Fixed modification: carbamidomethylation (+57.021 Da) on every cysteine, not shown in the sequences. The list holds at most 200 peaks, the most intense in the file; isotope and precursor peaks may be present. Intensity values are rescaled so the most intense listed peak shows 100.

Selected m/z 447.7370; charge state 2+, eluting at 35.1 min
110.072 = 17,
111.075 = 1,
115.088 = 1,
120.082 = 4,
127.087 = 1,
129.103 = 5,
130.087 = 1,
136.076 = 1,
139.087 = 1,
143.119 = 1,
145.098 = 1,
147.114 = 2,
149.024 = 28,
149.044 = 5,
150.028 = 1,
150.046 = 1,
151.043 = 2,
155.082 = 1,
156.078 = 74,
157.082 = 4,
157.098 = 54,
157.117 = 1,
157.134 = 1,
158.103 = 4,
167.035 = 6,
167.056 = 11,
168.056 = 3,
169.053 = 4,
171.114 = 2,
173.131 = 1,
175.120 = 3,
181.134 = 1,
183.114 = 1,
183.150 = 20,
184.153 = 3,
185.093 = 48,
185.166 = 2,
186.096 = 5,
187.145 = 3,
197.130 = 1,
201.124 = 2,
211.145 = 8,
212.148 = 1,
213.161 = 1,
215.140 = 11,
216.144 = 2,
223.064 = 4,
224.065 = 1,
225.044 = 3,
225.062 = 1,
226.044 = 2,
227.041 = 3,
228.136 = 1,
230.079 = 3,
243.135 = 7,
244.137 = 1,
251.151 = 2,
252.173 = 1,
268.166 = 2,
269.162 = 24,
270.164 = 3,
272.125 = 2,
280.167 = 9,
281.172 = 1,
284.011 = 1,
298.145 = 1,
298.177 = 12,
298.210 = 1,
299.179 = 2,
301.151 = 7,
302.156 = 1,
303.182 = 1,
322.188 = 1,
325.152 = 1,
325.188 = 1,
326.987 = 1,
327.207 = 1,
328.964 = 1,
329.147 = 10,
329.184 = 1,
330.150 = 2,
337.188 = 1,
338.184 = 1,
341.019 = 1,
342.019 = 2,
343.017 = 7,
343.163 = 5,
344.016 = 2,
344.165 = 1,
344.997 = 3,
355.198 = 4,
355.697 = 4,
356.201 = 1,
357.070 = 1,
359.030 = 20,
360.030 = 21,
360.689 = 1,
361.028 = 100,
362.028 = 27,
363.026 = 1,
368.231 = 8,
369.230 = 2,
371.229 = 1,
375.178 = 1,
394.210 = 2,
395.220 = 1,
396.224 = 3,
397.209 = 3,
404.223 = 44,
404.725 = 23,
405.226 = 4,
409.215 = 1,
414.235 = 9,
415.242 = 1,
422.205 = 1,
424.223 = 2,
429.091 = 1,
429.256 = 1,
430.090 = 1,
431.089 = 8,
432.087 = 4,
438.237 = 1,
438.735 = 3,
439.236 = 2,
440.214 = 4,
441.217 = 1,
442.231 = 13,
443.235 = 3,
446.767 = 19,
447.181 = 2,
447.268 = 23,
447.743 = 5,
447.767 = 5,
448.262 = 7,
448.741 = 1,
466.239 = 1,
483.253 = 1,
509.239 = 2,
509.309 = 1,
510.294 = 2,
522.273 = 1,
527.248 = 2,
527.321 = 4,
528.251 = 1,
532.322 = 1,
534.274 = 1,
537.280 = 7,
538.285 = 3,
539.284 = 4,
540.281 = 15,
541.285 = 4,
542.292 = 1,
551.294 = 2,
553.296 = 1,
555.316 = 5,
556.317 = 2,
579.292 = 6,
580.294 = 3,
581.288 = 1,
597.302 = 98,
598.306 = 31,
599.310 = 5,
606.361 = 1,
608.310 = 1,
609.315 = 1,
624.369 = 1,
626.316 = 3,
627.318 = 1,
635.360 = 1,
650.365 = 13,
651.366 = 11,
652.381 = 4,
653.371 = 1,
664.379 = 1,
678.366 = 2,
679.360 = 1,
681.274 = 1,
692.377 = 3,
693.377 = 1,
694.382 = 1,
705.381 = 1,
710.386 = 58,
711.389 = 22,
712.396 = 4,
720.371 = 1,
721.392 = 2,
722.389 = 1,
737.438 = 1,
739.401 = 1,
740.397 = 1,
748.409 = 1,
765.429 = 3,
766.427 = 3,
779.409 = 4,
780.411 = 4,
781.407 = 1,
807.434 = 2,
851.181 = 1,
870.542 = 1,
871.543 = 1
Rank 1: SPLGGDVLH
Conf.: near certain
Alternative assignments: nothing close
Formula: C39H63N11O13 | Calculated mass: 893.4607 Da | Precursor error: -1.4 ppm | Explained intensity: 57% | Neutral mass: 893.459 Da | Residues the ladder does not order: G5-D6
Annotated peaks:
110.072  imm H
111.075  imm H isotope
143.119  internal LG-28
156.078  y_1
157.082  y_1 isotope
157.098  a_2
158.103  a_2 isotope
171.114  internal LG
183.150  internal PL-28
184.153  internal PL-28 isotope
185.093  b_2
185.166  internal VL-28
186.096  b_2 isotope
211.145  internal PL
212.148  internal PL isotope
213.161  internal VL
228.136  internal LGG
230.079  internal GGD
251.151  y_2-18
268.166  internal PLG
269.162  y_2
270.164  y_2 isotope
272.125  internal GDV
280.167  b_3-18
281.172  b_3-18 isotope
298.177  b_3
299.179  b_3 isotope
325.188  internal PLGG
327.207  a_4
329.147  internal GGDV
330.150  internal GGDV isotope
337.188  b_4-18
343.163  internal LGGD
344.165  internal LGGD isotope
355.198  b_4
356.201  b_4 isotope
368.231  y_3
394.210  b_5-18
395.220  y_8-18^2+
404.223  y_8^2+
404.725  y_8^2+ isotope
405.226  y_8^2+ 2nd isotope
438.735  parent-18^2+
439.236  parent-18^2+ isotope
440.214  internal PLGGD
441.217  internal PLGGD isotope
447.743  parent^2+
509.239  b_6-18
522.273  y_5-18
527.248  b_6
528.251  b_6 isotope
539.284  internal PLGGDV
540.281  y_5
541.285  y_5 isotope
542.292  y_5 2nd isotope
579.292  y_6-18
580.294  y_6-18 isotope
597.302  y_6
598.306  y_6 isotope
599.310  y_6 2nd isotope
608.310  b_7-18
626.316  b_7
627.318  b_7 isotope
692.377  y_7-18
693.377  y_7-18 isotope
710.386  y_7
711.389  y_7 isotope
712.396  y_7 2nd isotope
721.392  b_8-18
722.389  b_8-18 isotope
739.401  b_8
807.434  y_8

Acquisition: The sample was sourced from Homo sapiens. Precursor fragmentation: HCD.